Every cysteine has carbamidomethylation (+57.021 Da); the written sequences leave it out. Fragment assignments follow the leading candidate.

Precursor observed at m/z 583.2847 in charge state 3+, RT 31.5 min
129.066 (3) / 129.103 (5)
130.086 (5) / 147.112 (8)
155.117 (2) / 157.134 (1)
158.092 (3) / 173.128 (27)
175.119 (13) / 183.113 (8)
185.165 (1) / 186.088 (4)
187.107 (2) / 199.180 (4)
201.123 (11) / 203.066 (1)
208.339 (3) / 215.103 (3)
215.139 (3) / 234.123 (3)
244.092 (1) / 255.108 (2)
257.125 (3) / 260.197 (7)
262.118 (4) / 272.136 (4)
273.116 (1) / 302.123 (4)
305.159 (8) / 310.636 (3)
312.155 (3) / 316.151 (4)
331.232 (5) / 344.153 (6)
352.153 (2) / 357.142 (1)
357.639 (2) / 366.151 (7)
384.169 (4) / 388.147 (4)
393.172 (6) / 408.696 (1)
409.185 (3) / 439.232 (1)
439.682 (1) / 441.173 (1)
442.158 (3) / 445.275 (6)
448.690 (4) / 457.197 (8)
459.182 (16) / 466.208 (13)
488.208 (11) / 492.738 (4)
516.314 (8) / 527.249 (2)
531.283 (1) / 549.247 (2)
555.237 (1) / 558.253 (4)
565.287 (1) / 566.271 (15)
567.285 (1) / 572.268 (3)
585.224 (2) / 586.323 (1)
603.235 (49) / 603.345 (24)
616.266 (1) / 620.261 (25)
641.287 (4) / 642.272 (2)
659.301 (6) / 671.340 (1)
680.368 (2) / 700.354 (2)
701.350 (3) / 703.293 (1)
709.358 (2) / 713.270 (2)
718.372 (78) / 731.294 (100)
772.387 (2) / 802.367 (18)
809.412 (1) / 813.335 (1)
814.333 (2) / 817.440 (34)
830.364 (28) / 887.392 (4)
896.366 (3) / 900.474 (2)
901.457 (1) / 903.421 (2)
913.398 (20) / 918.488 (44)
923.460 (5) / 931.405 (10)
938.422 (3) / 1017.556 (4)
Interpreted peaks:
| m/z | ion |
|---|---|
| 129.103 | y1-H2O+ |
| 130.086 | y1-NH3+ |
| 147.112 | y1+ |
| 158.092 | int AN-CO |
| 173.128 | int VT-CO |
| 183.113 | int VT-H2O |
| 186.088 | int AN |
| 187.107 | int VD-CO |
| 201.123 | int VT |
| 203.066 | int DS |
| 215.103 | int VD |
| 244.092 | int DQ |
| 255.108 | b2-NH3+ |
| 257.125 | int ANA |
| 260.197 | y2+ |
| 272.136 | b2+ |
| 273.116 | int SAN |
| 302.123 | b5++ |
| 316.151 | int TVD |
| 331.232 | y3+ |
| 344.153 | int SANA |
| 357.142 | b6-H2O++ |
| 357.639 | b6-NH3++ |
| 366.151 | b6++ |
| 388.147 | int DSAN |
| 445.275 | y4+ |
| 466.208 | b8++ |
| 488.208 | b4+ |
| 516.314 | y5+ |
| 585.224 | b5-H2O+ |
| 586.323 | y6-NH3+ |
| 603.235 | b5+ |
| 603.345 | y6+ |
| 700.354 | y7-H2O+ |
| 701.350 | y7-NH3+ |
| 718.372 | y7+ |
| 731.294 | b6+ |
| 802.367 | a7+ |
| 813.335 | b7-NH3+ |
| 817.440 | y8+ |
| 830.364 | b7+ |
| 900.474 | y9-H2O+ |
| 901.457 | y9-NH3+ |
| 903.421 | a8+ |
| 913.398 | b8-H2O+ |
| 918.488 | y9+ |
| 931.405 | b8+ |
| 1017.556 | y10+ |
First choice: DRTDDQVTVDSANAIK (confident)
Chemical formula: C70H118N22O30
Bond coverage: 13 of 15
Protein: Isocitrate dehydrogenase [NADP] (RAM_04255, A0A9R0U699)
Organism: Amycolatopsis mediterranei
Stretches of unproven order: D1-R2, T3-D4

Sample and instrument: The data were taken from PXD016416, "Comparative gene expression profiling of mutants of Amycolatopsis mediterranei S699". Species sampled: Amycolatopsis mediterranei S699. Cells lysed in SDS/DTT buffer with heat-freeze cycles and bead beating, acetone/TCA precipitation, trypsin digestion (in-solution or in-gel), nanoLC C18 reversed-phase with data-dependent MS/MS on an Orbitrap. The sample: material: cells. The peptides come from proteins digested with trypsin. The instrument used was Q Exactive.